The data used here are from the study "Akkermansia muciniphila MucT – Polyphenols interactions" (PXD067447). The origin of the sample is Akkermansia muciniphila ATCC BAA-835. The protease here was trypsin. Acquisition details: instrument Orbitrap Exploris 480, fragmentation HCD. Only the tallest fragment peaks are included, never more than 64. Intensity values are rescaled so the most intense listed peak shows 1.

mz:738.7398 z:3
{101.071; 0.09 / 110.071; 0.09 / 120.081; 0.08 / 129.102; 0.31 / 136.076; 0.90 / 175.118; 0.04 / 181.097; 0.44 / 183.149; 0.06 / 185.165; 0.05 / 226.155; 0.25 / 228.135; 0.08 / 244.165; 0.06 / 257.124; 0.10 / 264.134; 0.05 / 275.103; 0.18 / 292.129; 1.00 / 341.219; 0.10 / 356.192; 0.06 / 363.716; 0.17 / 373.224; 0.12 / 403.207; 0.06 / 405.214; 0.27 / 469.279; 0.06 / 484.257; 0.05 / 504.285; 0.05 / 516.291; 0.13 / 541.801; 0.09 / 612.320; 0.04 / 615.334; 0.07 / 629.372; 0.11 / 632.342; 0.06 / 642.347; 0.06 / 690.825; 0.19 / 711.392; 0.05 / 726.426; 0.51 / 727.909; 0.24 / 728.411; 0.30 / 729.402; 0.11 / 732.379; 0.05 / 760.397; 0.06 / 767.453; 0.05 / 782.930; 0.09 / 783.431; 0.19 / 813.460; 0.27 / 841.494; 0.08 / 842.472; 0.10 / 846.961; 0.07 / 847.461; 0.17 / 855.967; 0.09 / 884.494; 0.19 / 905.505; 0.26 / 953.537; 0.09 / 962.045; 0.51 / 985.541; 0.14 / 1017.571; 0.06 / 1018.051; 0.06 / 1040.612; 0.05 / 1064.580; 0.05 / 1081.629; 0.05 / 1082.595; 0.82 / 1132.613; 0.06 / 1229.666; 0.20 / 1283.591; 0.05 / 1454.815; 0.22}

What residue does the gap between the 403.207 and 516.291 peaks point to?
The residue matching the gap of 113.084 is leucine or isoleucine (L/I), residue mass 113.084.

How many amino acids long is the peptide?
Residue count: 19.

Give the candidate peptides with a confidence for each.
YQIVQQPKFPTASPLLNNR (very high, 99%)

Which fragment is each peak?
{"y1 +R": 175.118, "y3 +NN": 403.207, "y4 +L": 516.291, "y5 +L": 629.372, "y6 +P": 726.426, "y6++": 363.716, "y7 +S": 813.460, "y8 +A": 884.494, "y10 +PT": 1082.595, "y10++": 541.801, "y13 +PKF": 1454.815, "y13++": 727.909, "y15++ +QQ": 855.967, "y16++ +V": 905.505, "y17++ +I": 962.045, "b2 +YQ": 292.129, "b3 +I": 405.214, "b4 +V": 504.285, "b5 +Q": 632.342, "b6 +Q": 760.397, "b8 +PK": 985.541, "b9 +F": 1132.613, "b10 +P": 1229.666, "b10++": 615.334, "y10-H2O": 1064.580, "y14-H2O++": 782.930, "y14-NH3++": 783.431, "y15-H2O++": 846.961, "y15-NH3++": 847.461, "y17-NH3++": 953.537, "b2-NH3": 275.103, "a2": 264.134, "internal-PK": 226.155, "internal-VQ": 228.135, "internal-QQ": 257.124, "internal-QIV": 341.219, "internal-VQQ": 356.192, "internal-PKF": 373.224, "internal-QIVQ": 469.279, "Q immonium": 101.071, "F immonium": 120.081, "Y immonium": 136.076, "y13++ isotope": 728.411}

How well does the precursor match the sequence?
The calculated m/z equals 738.7392; accordingly, the error equals +0.9 ppm.

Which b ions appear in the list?
b2, b3, b4, b5, b6, b8, b9 and b10.

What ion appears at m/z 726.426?
Identity of m/z 726.426: y6 - the last 6 residues (PLLNNR), charge 1+.